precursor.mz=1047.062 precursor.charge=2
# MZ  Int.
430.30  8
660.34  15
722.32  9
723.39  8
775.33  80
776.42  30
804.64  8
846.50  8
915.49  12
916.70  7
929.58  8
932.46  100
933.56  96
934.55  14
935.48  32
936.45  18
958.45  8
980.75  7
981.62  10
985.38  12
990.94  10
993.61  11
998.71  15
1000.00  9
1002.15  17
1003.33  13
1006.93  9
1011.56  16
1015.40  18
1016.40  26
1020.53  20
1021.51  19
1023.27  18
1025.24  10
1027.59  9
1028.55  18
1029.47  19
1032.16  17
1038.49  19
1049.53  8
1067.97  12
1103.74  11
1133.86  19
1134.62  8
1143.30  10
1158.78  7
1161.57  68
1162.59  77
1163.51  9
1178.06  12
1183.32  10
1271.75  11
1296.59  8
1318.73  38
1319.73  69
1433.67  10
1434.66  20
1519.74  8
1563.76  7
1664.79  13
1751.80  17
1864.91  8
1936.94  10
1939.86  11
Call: [TMT6plex]-LSTEDC[Carbamidomethyl]LIPLFSEALR
P(correct): 90%
Mods: a TMT 6/10/11-plex tag on the N-terminus and carbamidomethylation on C6
Bond coverage: 6 of 15
Residues the ladder does not order: L1-S2, T3-E4, P9-L10, F11-R16
Interpreted peaks: b_2 (430.30); b_4 (660.34); y_6 (722.32); b_5 (775.33); b_5 13C (776.42); y_8-NH3 (915.49); y_8 (932.46); b_6 (935.48); b_6 13C (936.45); a_7 (1020.53); y_9-H2O (1027.59); y_9-NH3 (1028.55); y_10 (1158.78); b_8 (1161.57); y_11 (1318.73); y_12 (1433.67)

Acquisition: Sample origin: Homo sapiens. Conditions of this sample: fraction: 17. Protein cleavage by trypsin. The fragmentation method was CID, and the measurements were made on Orbitrap Fusion Lumos. Fragment tolerance: 0.5 m/z.